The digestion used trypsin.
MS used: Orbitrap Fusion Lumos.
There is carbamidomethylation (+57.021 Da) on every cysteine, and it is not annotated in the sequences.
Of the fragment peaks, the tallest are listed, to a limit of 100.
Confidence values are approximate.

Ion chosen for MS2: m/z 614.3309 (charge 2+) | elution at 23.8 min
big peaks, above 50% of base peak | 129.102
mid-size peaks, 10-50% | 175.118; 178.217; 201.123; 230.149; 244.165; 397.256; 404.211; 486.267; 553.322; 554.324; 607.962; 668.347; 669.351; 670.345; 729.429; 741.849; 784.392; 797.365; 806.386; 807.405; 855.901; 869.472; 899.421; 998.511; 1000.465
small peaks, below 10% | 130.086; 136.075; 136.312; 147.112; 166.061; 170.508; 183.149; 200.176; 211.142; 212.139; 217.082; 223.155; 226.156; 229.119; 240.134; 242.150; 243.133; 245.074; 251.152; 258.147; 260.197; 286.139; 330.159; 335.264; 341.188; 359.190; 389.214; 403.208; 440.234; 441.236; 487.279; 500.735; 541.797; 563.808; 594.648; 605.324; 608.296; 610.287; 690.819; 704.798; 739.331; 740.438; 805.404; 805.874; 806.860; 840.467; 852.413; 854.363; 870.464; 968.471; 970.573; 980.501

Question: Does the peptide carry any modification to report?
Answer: No, none to report.

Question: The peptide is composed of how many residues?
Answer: Residue count: 10.

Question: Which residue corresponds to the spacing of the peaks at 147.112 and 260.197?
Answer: The peaks are 113.085 apart, matching leucine or isoleucine (L/I) with residue mass 113.084.

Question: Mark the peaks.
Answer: 147.112 = y1, 260.197 = y2, 397.256 = y3, 740.438 = y6, 869.472 = y7, 998.511 = y8, 563.808 = y9(2+), 230.149 = b2, 359.190 = b3, 968.471 = b8, 129.102 = y1-H2O, 130.086 = y1-NH3, 980.501 = y8-H2O, 212.139 = b2-H2O, 605.324 = prec-H2O(2+)

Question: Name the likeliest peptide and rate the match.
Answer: TKEELTEHIK - 0.99

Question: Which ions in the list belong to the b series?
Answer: b2, b3 and b8.

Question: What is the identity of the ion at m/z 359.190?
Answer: The identity of the m/z 359.190 peak is b3: the first 3 residues (TKE), charge 1+.

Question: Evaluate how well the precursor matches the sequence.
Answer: Theoretical m/z 614.3326; mass error -2.8 ppm.

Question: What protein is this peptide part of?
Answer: cTAGE family member 15 (CTAGE15, A4D2H0), residues 348 to 357; the same sequence is also encoded elsewhere (other genes: 6).